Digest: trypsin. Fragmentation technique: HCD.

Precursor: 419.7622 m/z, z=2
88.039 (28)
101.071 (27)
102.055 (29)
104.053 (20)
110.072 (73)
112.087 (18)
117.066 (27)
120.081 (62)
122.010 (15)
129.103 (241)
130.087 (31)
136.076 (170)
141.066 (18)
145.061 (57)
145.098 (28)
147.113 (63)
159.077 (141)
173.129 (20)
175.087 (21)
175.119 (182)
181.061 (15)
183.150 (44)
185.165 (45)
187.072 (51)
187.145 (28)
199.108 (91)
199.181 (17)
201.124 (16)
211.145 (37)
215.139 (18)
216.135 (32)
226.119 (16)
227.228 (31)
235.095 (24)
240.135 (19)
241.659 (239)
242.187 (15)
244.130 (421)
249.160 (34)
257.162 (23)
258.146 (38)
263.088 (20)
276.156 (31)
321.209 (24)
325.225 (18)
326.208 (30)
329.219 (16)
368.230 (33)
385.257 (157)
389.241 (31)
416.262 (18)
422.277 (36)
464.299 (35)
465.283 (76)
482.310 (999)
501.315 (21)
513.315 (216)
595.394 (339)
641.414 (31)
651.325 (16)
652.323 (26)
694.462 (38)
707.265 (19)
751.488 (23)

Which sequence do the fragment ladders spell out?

The precursor ion (m/z 419.7622, charge 2+) has a neutral mass of 837.510 Da.

For the y series, read from the C-terminus and start from water plus a proton (19.018):
y1 175.119: +156.101 = R
y3 385.257: +210.138 = a gap consistent with L/I + P
y4 482.310: +97.053 = P
y5 595.394: +113.084 = L/I
y6 694.462: +99.068 = V
y7 751.488: +57.026 = G
From the last y ion to the intact peptide (MH+): 87.03 = S

b series, reading in from the N-terminus, initial value a proton (1.007):
b2 145.061: +144.054 = a gap consistent with G + S
b3 244.130: +99.069 = V

Together the steps give SGVLP<gap 210.138>R, with each open stretch written as its mass. L = Leu or Ile.

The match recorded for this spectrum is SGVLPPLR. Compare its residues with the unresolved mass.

Gap 210.138 -> PL (210.137)
Its calculated mass is 837.507 Da, and the precursor gives 837.510.

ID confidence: firm, 99%
Fragment annotation:
112.087 → Imm-R-NH3
117.066 → a2
145.061 → b2
175.119 → y1
183.150 → int(LP-CO)
211.145 → int(LP)
216.135 → a3
226.119 → b3-H2O
241.659 → y4²⁺
244.130 → b3
368.230 → y3-NH3
385.257 → y3
464.299 → y4-H2O
465.283 → y4-NH3
482.310 → y4
595.394 → y5
694.462 → y6
751.488 → y7